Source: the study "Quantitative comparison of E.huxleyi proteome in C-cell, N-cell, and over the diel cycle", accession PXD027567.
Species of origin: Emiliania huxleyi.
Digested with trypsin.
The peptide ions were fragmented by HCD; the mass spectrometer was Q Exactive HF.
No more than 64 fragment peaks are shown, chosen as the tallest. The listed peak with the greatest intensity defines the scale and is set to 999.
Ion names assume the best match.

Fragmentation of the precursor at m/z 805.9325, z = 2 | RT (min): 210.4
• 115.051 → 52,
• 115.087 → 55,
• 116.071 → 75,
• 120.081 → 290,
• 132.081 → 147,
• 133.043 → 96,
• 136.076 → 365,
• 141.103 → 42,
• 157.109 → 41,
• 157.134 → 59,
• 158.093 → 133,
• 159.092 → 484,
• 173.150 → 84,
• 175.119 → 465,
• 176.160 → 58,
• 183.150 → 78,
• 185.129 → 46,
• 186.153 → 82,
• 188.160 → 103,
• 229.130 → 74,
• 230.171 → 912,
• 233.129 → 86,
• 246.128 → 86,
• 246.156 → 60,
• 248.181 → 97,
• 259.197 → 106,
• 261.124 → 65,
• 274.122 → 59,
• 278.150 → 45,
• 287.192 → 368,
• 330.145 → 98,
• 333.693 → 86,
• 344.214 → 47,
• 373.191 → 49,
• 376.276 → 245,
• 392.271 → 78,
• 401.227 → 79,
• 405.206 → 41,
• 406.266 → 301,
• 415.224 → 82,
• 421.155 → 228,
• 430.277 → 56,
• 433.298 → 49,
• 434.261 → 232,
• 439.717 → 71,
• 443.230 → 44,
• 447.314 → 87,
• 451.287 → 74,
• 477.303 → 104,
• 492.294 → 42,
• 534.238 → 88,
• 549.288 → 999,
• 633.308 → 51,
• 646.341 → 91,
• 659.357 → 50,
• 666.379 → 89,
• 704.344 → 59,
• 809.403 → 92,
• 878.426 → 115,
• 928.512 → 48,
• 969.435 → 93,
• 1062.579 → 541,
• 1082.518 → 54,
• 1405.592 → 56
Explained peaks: 175.119 [y1], 246.156 [y2], 430.277 [y4], 1062.579 [y9], 287.192 [b1], 434.261 [b2], 549.288 [b3], 646.341 [b4], 809.403 [b5], 969.435 [b6], 1082.518 [b7], 157.109 [y1-H2O], 158.093 [y1-NH3], 229.130 [y2-NH3], 259.197 [a1], 406.266 [a2], 157.134 [internal-AL-CO], 185.129 [internal-AL], 233.129 [internal-PY-CO], 246.128 [internal-C(+57.02)L-CO], 261.124 [internal-PY], 274.122 [internal-C(+57.02)L], 373.191 [internal-C(+57.02)LV], 421.155 [internal-PYC(+57.02)], 534.238 [internal-PYC(+57.02)L], 633.308 [internal-PYC(+57.02)LV], 704.344 [internal-PYC(+57.02)LVA], 120.081 [imm F], 133.043 [imm C(cam)], 136.076 [imm Y], 230.171 [tag ion]
Putative peptide: (+229.16)-GFDPYC(+57.02)LVALAR
How sure: very strong
Mods: a TMT 6/10/11-plex tag on the N-terminus and carbamidomethylation on C6
Formula: C71[13C]4H116N17[15N]O19S
Monoisotopic mass: 1609.8489 Da
Precursor error: +0.9 ppm
Neutral mass: 1609.850 Da
Order taken from the database: A9-L10